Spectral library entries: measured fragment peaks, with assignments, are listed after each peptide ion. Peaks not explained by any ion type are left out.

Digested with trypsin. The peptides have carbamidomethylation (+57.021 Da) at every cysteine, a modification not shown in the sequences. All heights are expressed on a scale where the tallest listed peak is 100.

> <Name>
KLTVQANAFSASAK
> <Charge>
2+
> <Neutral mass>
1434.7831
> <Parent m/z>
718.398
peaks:
m/z=101.07; rel_int=4.6; annotation=Imm-Q
m/z=101.11; rel_int=7.1; annotation=a1+
m/z=120.08; rel_int=5.9; annotation=Imm-F
m/z=129.10; rel_int=100.0; annotation=y1-H2O+
m/z=130.09; rel_int=12.7; annotation=y1-NH3+
m/z=147.11; rel_int=25.0; annotation=y1+
m/z=159.08; rel_int=2.9; annotation=int. SA
m/z=200.14; rel_int=4.2; annotation=y2-H2O+
m/z=201.12; rel_int=7.3; annotation=y2-NH3+
m/z=215.14; rel_int=7.4; annotation=int. LT
m/z=218.15; rel_int=11.0; annotation=y2+
m/z=224.18; rel_int=2.6; annotation=b2-H2O+
m/z=242.19; rel_int=19.7; annotation=b2+
m/z=305.18; rel_int=11.5; annotation=y3+
m/z=329.18; rel_int=2.7; annotation=int. TVQ
m/z=343.23; rel_int=8.1; annotation=b3+
m/z=376.22; rel_int=4.8; annotation=y4+
m/z=414.31; rel_int=5.3; annotation=a4+
m/z=442.30; rel_int=6.6; annotation=b4+
m/z=463.25; rel_int=9.8; annotation=y5+
m/z=570.36; rel_int=2.6; annotation=b5+
m/z=610.32; rel_int=7.2; annotation=y6+
m/z=681.36; rel_int=7.4; annotation=y7+
m/z=709.40; rel_int=17.1; annotation=parent-H2O++
m/z=709.89; rel_int=19.0; annotation=parent-NH3++
m/z=795.40; rel_int=13.2; annotation=y8+
m/z=826.48; rel_int=4.7; annotation=b8+
m/z=866.44; rel_int=21.5; annotation=y9+
m/z=973.55; rel_int=2.7; annotation=b9+
m/z=976.48; rel_int=2.6; annotation=y10-H2O+
m/z=977.47; rel_int=8.5; annotation=y10-NH3+
m/z=994.49; rel_int=29.5; annotation=y10+
m/z=1093.57; rel_int=13.8; annotation=y11+
m/z=1194.61; rel_int=29.9; annotation=y12+
Match confidence: 0.99

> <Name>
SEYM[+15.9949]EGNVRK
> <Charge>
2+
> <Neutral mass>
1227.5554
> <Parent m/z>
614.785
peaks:
m/z=129.10; rel_int=37.1; annotation=y1-H2O+
m/z=130.09; rel_int=6.9; annotation=y1-NH3+
m/z=136.08; rel_int=90.4; annotation=Imm-Y
m/z=147.11; rel_int=19.0; annotation=y1+
m/z=189.09; rel_int=52.9; annotation=a2+
m/z=217.08; rel_int=79.9; annotation=b2+
m/z=303.21; rel_int=20.0; annotation=y2+
m/z=311.11; rel_int=18.0; annotation=int. YM[+15.9949]
m/z=380.15; rel_int=30.2; annotation=b3+
m/z=402.28; rel_int=5.1; annotation=y3+
m/z=422.14; rel_int=4.6; annotation=int. EYM[+15.9949]-H2O
m/z=425.22; rel_int=26.7; annotation=y7++
m/z=440.14; rel_int=7.6; annotation=int. EYM[+15.9949]
m/z=474.75; rel_int=57.5; annotation=y8-CH4SO++
m/z=497.74; rel_int=6.0; annotation=y8-H2O++
m/z=506.75; rel_int=100.0; annotation=y8++
m/z=527.18; rel_int=5.4; annotation=b4+
m/z=573.35; rel_int=61.6; annotation=y5+
m/z=582.79; rel_int=97.7; annotation=parent-CH4SO++
m/z=702.39; rel_int=88.5; annotation=y6+
m/z=785.42; rel_int=32.4; annotation=y7-CH4SO+
m/z=849.43; rel_int=39.8; annotation=y7+
m/z=948.49; rel_int=24.8; annotation=y8-CH4SO+
m/z=1012.49; rel_int=32.8; annotation=y8+
Match confidence: 0.99